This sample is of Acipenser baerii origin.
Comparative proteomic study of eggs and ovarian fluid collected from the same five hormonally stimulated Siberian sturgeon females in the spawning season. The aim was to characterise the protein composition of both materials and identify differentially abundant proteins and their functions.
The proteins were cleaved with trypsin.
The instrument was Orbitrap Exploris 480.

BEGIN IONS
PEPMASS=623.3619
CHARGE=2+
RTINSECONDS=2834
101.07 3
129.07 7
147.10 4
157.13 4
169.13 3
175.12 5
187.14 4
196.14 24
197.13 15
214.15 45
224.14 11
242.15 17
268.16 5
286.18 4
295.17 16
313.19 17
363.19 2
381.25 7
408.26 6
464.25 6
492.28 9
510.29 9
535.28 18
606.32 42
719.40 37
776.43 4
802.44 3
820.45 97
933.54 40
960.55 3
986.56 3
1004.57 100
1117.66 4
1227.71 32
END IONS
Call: QIAITLAATSTR [almost certain, 99%]
Calculated monoisotopic mass: 1244.7089 Da | Matched intensity: 80% | Neutral mass: 1244.709 Da | Order taken from the database: T9-T11
Fragment ions: 175.12 [y(1)]; 464.25 [y(4)]; 535.28 [y(5)]; 606.32 [y(6)]; 719.40 [y(7)]; 820.45 [y(8)]; 933.54 [y(9)]; 1004.57 [y(10)]; 1117.66 [y(11)]; 242.15 [b(2)]; 313.19 [b(3)]; 802.44 [y(8)-H2O]; 986.56 [y(10)-H2O]; 224.14 [b(2)-H2O]; 295.17 [b(3)-H2O]; 408.26 [b(4)-H2O]; 510.29 [b(5)-NH3]; 101.07 [a(1)]; 214.15 [a(2)]; 286.18 [AIT internal]